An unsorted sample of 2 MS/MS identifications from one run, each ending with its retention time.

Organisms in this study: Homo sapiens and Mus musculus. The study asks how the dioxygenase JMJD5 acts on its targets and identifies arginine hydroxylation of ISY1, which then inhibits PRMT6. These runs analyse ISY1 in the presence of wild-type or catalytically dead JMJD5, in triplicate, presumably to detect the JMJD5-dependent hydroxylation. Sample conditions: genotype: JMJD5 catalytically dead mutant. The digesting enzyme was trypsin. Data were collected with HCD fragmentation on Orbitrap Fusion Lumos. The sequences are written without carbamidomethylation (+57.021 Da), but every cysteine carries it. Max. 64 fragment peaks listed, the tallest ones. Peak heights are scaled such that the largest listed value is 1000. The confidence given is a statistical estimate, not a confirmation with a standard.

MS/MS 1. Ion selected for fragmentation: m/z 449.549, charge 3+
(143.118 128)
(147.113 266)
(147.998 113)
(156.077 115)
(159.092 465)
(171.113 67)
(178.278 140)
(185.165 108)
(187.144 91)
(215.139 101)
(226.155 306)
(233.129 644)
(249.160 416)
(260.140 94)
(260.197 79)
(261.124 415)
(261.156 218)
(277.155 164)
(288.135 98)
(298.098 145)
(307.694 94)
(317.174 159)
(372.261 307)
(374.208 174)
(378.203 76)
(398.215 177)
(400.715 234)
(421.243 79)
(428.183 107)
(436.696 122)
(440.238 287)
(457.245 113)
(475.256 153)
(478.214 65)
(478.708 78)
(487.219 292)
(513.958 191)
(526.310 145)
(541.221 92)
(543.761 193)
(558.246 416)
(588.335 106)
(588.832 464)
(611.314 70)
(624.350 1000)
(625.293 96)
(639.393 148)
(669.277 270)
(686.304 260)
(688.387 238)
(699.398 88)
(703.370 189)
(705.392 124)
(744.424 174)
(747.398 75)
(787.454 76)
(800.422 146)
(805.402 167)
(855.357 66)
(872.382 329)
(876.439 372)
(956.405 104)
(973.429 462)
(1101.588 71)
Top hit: PYLTWQCHNK
Posterior probability: 0.99
Fragment assignments: 233.129 is a2, 159.092 is Imm-W, 973.429 is y7, 558.246 is y4, 249.160 is internal-YL-CO, 261.124 is b2, 872.382 is y6, 487.219 is y7++, 669.277 is y5-NH3, 147.113 is y1, 686.304 is y5, 261.156 is y2, 543.761 is y8++, 398.215 is y3, 374.208 is b3, 277.155 is internal-YL, 475.256 is b4, 298.098 is internal-CH, 436.696 is y6++, 457.245 is b4-H2O, 428.183 is y6-NH3++, 956.405 is y7-NH3, 215.139 is internal-LT, 288.135 is internal-TW, 625.293 is y9++, 260.140 is internal-TW-CO, 541.221 is y4-NH3, 187.144 is internal-LT-CO, 478.708 is y7-NH3++, 378.203 is internal-YLT, 855.357 is y6-NH3, 478.214 is y7-H2O++
Elution time: 27.6 minutes

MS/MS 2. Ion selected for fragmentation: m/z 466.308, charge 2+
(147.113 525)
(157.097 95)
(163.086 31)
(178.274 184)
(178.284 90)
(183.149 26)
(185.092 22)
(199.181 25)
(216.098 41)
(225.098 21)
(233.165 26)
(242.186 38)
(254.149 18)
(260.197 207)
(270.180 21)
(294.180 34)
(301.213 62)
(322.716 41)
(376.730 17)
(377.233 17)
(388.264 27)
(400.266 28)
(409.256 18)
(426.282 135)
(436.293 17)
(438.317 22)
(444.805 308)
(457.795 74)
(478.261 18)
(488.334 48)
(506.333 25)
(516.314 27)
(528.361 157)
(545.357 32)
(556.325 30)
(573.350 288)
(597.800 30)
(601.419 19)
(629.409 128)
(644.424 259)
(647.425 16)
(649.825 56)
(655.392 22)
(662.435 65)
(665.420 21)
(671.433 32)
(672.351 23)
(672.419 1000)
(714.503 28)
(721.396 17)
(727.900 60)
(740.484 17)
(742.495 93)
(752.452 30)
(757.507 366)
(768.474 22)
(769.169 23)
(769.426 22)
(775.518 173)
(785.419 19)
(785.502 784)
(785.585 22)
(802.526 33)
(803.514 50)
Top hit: (+43.01)-ILRFVIK
Posterior probability: 0.90
Fragment assignments: 672.419 is b5, 785.502 is b6, 147.113 is y1, 757.507 is a6, 573.350 is b4, 644.424 is a5, 260.197 is y2, 775.518 is y6, 426.282 is b3, 157.097 is b1, 457.795 is precursor-NH3++, 662.435 is y5, 242.186 is a2, 545.357 is a4, 556.325 is b4-NH3, 388.264 is y6++, 506.333 is y4, 655.392 is b5-NH3, 768.474 is b6-NH3, 270.180 is b2, 409.256 is b3-NH3
Elution time: 49.6 minutes